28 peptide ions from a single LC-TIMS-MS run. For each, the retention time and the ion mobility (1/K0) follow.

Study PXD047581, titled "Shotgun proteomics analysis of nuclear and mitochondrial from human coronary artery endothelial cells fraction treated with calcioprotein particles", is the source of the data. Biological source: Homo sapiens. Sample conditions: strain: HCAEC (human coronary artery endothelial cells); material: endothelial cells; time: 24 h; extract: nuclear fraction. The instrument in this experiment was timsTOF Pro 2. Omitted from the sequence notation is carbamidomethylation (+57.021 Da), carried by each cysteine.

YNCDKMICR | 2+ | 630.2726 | 9.0 min | 0.927
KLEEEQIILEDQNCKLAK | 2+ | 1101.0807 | 21.7 min | 1.206
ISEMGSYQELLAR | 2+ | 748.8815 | 32.0 min | 1.030
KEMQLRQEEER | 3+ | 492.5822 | 7.4 min | 0.791
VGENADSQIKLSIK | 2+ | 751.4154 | 19.8 min | 1.037
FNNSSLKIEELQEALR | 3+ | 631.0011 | 34.0 min | 0.859
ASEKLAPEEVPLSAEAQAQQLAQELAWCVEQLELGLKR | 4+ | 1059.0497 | 53.7 min | 1.113
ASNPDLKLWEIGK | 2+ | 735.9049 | 29.8 min | 1.044
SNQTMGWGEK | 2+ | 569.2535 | 12.0 min | 0.867
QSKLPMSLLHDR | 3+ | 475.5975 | 18.8 min | 0.807
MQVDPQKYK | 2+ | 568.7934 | 10.0 min | 0.914
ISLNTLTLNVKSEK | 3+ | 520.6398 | 28.4 min | 0.816
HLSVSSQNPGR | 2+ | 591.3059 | 7.3 min | 0.893
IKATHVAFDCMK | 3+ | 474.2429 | 12.8 min | 0.797
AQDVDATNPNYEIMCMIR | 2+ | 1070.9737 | 40.2 min | 1.193
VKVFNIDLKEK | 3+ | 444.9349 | 22.1 min | 0.749
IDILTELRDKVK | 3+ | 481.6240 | 33.5 min | 0.750
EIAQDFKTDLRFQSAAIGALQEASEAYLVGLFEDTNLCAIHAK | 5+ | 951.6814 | 53.4 min | 1.135
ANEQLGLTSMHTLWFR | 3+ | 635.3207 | 40.8 min | 0.866
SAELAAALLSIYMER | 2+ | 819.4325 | 50.8 min | 1.168
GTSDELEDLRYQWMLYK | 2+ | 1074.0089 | 41.8 min | 1.199
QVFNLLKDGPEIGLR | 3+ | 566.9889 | 39.4 min | 0.845
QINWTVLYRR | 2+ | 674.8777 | 28.4 min | 0.973
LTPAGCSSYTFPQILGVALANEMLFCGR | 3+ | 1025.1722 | 54.0 min | 1.194
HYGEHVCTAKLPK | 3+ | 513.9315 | 8.5 min | 0.834
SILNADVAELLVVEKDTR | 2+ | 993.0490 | 44.6 min | 1.269
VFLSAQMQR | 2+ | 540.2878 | 19.7 min | 0.880
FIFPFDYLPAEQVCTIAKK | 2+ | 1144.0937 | 49.3 min | 1.269